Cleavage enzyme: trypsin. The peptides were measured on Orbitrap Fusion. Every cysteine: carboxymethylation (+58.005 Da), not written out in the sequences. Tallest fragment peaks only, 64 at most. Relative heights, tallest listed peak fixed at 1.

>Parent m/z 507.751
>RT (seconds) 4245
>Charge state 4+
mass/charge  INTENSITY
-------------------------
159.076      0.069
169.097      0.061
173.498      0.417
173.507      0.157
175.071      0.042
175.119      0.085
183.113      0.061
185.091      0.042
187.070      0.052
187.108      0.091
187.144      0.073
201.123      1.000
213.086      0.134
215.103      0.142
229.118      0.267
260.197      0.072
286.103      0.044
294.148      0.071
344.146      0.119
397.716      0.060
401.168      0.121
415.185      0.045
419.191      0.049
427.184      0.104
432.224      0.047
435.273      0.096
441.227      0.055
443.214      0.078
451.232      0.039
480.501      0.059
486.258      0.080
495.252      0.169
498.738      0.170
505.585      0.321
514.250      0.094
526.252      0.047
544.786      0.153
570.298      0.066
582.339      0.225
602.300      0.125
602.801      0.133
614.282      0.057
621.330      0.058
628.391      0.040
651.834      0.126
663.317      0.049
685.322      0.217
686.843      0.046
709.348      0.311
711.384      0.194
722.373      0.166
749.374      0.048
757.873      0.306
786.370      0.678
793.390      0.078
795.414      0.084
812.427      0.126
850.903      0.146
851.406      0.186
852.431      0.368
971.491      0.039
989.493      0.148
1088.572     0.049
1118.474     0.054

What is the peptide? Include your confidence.
VDIDAPDVDVHGPDWHLK
Confidence in the match: 99%
Not ruled out: none found

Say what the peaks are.
| m/z | ion |
|---|---|
| 187.108 | a2 |
| 215.103 | b2 |
| 260.197 | y2 |
| 344.146 | int. DID |
| 415.185 | int. DIDA |
| 427.184 | int. PDVD |
| 443.214 | b4 |
| 451.232 | int. VDVH |
| 486.258 | a5 |
| 495.252 | y8 2+ |
| 505.585 | y13 3+ |
| 514.250 | b5 |
| 526.252 | int. PDVDV |
| 544.786 | y9 2+ |
| 602.300 | y10 2+ |
| 602.801 | y10 2+ iso1 |
| 651.834 | y11 2+ |
| 709.348 | y12 2+ |
| 757.873 | y13 2+ |
| 793.390 | y14 2+ |
| 795.414 | y6 |
| 850.903 | y15 2+ |
| 851.406 | y15 2+ iso1 |
| 852.431 | y7 |
| 971.491 | y8-H2O |
| 989.493 | y8 |
| 1088.572 | y9 |